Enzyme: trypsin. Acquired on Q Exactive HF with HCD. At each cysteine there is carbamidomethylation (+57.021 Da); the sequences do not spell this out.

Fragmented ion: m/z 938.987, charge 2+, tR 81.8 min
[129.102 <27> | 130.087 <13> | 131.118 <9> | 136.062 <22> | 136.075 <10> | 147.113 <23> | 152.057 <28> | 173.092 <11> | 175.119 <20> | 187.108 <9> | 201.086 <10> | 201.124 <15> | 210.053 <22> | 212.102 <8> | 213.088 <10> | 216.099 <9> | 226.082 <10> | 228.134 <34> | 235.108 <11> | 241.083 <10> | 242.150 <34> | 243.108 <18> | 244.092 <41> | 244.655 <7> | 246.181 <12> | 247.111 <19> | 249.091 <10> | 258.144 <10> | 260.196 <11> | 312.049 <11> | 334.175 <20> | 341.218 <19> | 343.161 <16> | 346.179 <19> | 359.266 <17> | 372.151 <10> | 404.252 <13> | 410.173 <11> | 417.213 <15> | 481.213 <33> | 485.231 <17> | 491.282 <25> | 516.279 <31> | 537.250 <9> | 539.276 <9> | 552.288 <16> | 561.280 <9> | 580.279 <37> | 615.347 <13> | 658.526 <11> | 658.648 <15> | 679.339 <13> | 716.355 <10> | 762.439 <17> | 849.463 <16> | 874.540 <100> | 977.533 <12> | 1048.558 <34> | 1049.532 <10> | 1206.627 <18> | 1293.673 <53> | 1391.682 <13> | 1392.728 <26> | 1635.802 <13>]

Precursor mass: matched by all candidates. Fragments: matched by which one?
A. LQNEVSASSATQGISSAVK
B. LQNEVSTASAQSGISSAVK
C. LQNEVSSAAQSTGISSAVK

C, sequence LQNEVSSAAQSTGISSAVK.

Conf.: 0.99
Assignments: {"147.113": "y1", "246.181": "y2", "404.252": "y4", "491.282": "y5", "762.439": "y8", "849.463": "y9", "977.533": "y10", "1048.558": "y11", "1206.627": "y13", "1293.673": "y14", "1392.728": "y15", "1635.802": "y17", "242.150": "b2", "485.231": "b4", "129.102": "y1-H2O", "130.087": "y1-NH3", "516.279": "y11-NH3(2+)", "258.144": "internal GIS", "343.161": "internal NEV", "372.151": "internal QNE"}